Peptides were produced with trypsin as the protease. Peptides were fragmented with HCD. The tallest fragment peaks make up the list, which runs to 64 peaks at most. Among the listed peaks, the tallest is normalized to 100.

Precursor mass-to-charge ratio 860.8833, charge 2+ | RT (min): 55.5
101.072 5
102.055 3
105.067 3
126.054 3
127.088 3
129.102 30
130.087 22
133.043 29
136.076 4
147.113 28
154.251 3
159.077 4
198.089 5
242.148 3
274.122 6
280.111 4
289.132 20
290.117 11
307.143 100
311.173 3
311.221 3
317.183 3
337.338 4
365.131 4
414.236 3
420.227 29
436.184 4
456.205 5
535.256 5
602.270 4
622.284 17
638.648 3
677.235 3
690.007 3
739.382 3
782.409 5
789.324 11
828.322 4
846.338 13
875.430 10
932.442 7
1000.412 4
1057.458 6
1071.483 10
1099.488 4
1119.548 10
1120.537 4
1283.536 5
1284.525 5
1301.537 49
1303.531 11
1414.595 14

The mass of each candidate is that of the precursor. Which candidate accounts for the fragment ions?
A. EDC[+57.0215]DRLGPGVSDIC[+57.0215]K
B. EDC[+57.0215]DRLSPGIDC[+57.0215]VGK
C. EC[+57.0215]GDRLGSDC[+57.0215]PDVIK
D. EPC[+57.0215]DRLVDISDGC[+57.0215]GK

Result: A, EDC[+57.0215]DRLGPGVSDIC[+57.0215]K.

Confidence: 0.99
Peak annotations: 147.113 is y1; 307.143 is y2; 420.227 is y3; 535.256 is y4; 622.284 is y5; 875.430 is y8; 932.442 is y9; 789.324 is b6; 846.338 is b7; 1000.412 is b9; 1099.488 is b10; 1301.537 is b12; 129.102 is y1-H2O; 130.087 is y1-NH3; 289.132 is y2-H2O; 290.117 is y2-NH3; 828.322 is b7-H2O; 1283.536 is b12-H2O; 1284.525 is b12-NH3; 102.055 is a1; 1071.483 is a10; 274.122 is int IC[+57.0215]; 311.173 is int GPGV; 456.205 is int PGVSD; 133.043 is imm. C(cam)